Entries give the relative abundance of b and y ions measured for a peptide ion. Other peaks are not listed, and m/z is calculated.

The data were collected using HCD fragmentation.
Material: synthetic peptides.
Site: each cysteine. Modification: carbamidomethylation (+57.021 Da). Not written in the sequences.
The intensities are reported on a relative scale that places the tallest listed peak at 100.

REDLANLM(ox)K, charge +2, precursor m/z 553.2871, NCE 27
m_z: 959.461, h: 56, label: b_8
m_z: 949.466, h: 3, label: y_8
m_z: 820.423, h: 3, label: y_7
m_z: 812.426, h: 100, label: b_7
m_z: 705.396, h: 20, label: y_6
m_z: 699.342, h: 96, label: b_6
m_z: 592.312, h: 5, label: y_5
m_z: 585.299, h: 23, label: b_5
m_z: 514.262, h: 17, label: b_4
m_z: 480.234, h: 12, label: b_8++
m_z: 407.232, h: 23, label: y_3
m_z: 406.717, h: 25, label: b_7++
m_z: 401.178, h: 43, label: b_3
m_z: 350.175, h: 11, label: b_6++
m_z: 294.148, h: 51, label: y_2
m_z: 286.151, h: 4, label: b_2
m_z: 147.113, h: 42, label: y_1

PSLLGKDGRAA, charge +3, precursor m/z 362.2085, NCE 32
m_z: 787.442, h: 43, label: y_8
m_z: 674.358, h: 96, label: y_7
m_z: 617.337, h: 13, label: y_6
m_z: 494.283, h: 13, label: y_10++
m_z: 489.242, h: 100, label: y_5
m_z: 450.767, h: 5, label: y_9++
m_z: 394.225, h: 26, label: y_8++
m_z: 374.215, h: 75, label: y_4
m_z: 337.683, h: 18, label: y_7++
m_z: 317.193, h: 3, label: y_3
m_z: 309.172, h: 6, label: y_6++
m_z: 298.176, h: 13, label: b_3
m_z: 185.092, h: 21, label: b_2
m_z: 161.092, h: 2, label: y_2

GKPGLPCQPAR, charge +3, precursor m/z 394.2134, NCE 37
m_z: 898.456, h: 8, label: y_8
m_z: 841.435, h: 2, label: y_7
m_z: 728.351, h: 35, label: y_6
m_z: 710.365, h: 2, label: b_7
m_z: 631.298, h: 35, label: y_5
m_z: 550.335, h: 3, label: b_6
m_z: 471.267, h: 21, label: y_4
m_z: 453.282, h: 20, label: b_5
m_z: 364.679, h: 7, label: y_6++
m_z: 343.209, h: 100, label: y_3
m_z: 340.198, h: 3, label: b_4
m_z: 283.176, h: 8, label: b_3
m_z: 275.671, h: 3, label: b_6++
m_z: 246.156, h: 16, label: y_2
m_z: 186.124, h: 31, label: b_2
m_z: 175.119, h: 83, label: y_1
m_z: 172.108, h: 14, label: y_3++

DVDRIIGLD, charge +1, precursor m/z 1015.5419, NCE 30
m_z: 900.515, h: 100, label: y_8
m_z: 882.504, h: 73, label: b_8
m_z: 769.420, h: 11, label: b_7
m_z: 712.399, h: 11, label: b_6
m_z: 686.420, h: 83, label: y_6
m_z: 599.315, h: 11, label: b_5
m_z: 486.231, h: 39, label: b_4
m_z: 215.103, h: 8, label: b_2

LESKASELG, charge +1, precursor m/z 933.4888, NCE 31
m_z: 858.457, h: 51, label: b_8
m_z: 745.373, h: 56, label: b_7
m_z: 691.362, h: 41, label: y_7
m_z: 616.330, h: 83, label: b_6
m_z: 604.330, h: 20, label: y_6
m_z: 529.298, h: 100, label: b_5
m_z: 458.261, h: 30, label: b_4
m_z: 330.166, h: 29, label: b_3
m_z: 243.134, h: 47, label: b_2

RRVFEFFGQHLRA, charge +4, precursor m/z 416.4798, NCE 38
m_z: 835.457, h: 5, label: b_6
m_z: 828.448, h: 3, label: y_7
m_z: 688.389, h: 6, label: b_5
m_z: 681.379, h: 12, label: y_6
m_z: 624.358, h: 5, label: y_5
m_z: 584.307, h: 8, label: b_9++
m_z: 559.346, h: 2, label: b_4
m_z: 520.277, h: 18, label: b_8++
m_z: 496.299, h: 34, label: y_4
m_z: 491.767, h: 10, label: b_7++
m_z: 418.232, h: 38, label: b_6++
m_z: 414.727, h: 2, label: y_7++
m_z: 359.240, h: 54, label: y_3
m_z: 344.698, h: 100, label: b_5++
m_z: 341.193, h: 3, label: y_6++
m_z: 313.210, h: 1, label: b_2
m_z: 280.177, h: 12, label: b_4++
m_z: 248.653, h: 20, label: y_4++
m_z: 246.156, h: 13, label: y_2
m_z: 206.643, h: 2, label: b_3++
m_z: 157.108, h: 9, label: b_2++

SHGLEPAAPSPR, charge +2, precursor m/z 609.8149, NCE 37
m_z: 994.532, h: 80, label: y_10
m_z: 937.510, h: 13, label: y_9
m_z: 824.426, h: 23, label: y_8
m_z: 763.373, h: 1, label: b_8
m_z: 695.383, h: 100, label: y_7
m_z: 598.331, h: 4, label: y_6
m_z: 566.299, h: 7, label: y_11++
m_z: 527.294, h: 6, label: y_5
m_z: 524.246, h: 15, label: b_5
m_z: 456.257, h: 12, label: y_4
m_z: 395.204, h: 14, label: b_4
m_z: 282.120, h: 44, label: b_3
m_z: 272.172, h: 4, label: y_2
m_z: 225.098, h: 87, label: b_2
m_z: 175.119, h: 3, label: y_1

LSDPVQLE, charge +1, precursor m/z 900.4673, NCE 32
m_z: 753.414, h: 49, label: b_7
m_z: 700.351, h: 7, label: y_6
m_z: 640.330, h: 96, label: b_6
m_z: 585.324, h: 100, label: y_5
m_z: 512.271, h: 76, label: b_5
m_z: 488.271, h: 4, label: y_4
m_z: 413.203, h: 63, label: b_4
m_z: 389.203, h: 61, label: y_3
m_z: 316.150, h: 50, label: b_3
m_z: 261.145, h: 11, label: y_2
m_z: 201.123, h: 7, label: b_2
m_z: 148.060, h: 60, label: y_1